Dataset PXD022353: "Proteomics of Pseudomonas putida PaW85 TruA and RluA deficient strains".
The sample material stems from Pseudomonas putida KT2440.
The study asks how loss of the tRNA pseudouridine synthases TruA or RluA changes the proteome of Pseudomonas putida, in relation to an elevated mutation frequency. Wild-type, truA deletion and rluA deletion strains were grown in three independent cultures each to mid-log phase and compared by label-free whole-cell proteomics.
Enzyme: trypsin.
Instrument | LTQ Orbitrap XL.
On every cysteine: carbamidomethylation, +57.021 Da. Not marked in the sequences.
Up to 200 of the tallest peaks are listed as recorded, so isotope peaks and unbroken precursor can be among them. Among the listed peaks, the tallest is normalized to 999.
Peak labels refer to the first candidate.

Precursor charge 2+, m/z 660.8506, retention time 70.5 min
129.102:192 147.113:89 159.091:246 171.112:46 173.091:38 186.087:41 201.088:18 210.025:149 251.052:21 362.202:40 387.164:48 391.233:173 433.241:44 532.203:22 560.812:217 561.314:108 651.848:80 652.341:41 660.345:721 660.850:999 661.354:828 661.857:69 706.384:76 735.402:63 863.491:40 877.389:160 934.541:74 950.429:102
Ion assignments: 660.850 -> prec^2, 661.354 -> prec^2+i, 159.091 -> imm. W, 560.812 -> y9^2, 129.102 -> y1-18, 391.233 -> y3, 561.314 -> y9^2+i, 147.113 -> y1, 651.848 -> prec-18^2, 934.541 -> y8, 661.857 -> prec^2+2i, 735.402 -> y6, 387.164 -> b3, 652.341 -> prec-17^2, 863.491 -> y7, 173.091 -> a2, 201.088 -> b2
Best match: AEWAKDKTPFK, confident
Chemical formula: C62H93N15O17
Calculated monoisotopic mass: 1319.6874 Da
Intensity explained: 70%
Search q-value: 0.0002
Protein's organism: Pseudomonas putida
Neutral mass: 1319.687 Da
Order not fixed by the main ion series: A1-E2, D6-T8, P9-F10